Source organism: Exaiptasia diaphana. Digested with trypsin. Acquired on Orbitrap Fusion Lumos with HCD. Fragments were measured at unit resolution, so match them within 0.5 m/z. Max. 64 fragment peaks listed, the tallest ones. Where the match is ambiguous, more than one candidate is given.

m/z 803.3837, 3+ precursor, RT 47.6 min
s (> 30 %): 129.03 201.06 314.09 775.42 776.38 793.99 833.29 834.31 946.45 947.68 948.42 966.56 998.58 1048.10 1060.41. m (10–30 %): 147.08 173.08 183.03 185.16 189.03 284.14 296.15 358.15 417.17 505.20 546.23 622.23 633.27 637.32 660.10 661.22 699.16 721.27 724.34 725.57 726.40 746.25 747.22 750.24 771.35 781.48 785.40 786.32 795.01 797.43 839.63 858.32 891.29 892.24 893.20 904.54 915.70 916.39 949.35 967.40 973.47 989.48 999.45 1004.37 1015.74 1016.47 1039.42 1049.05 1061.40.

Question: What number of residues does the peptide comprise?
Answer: Residues: 21.

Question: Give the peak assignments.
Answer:
y1: 147.08
y5: 622.23
y6: 721.27
y7: 858.32
y10++: 633.27
y13++: 775.42
y15++: 904.54
y16++: 947.68
y17++: 998.58
y18++: 1048.10
y18+++: 699.16
b2: 201.06
b3: 314.09
y1-H2O: 129.03
b2-H2O: 183.03
b3-H2O: 296.15
a2: 173.08
parent-H2O+++: 797.43

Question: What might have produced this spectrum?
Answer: EAIVTSEEVGKDYEHVEAM[Oxidation]QK (confidence 99%)

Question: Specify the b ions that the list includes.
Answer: b2 and b3.

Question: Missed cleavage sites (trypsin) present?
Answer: Cleavage was missed after K11, for a total of 1.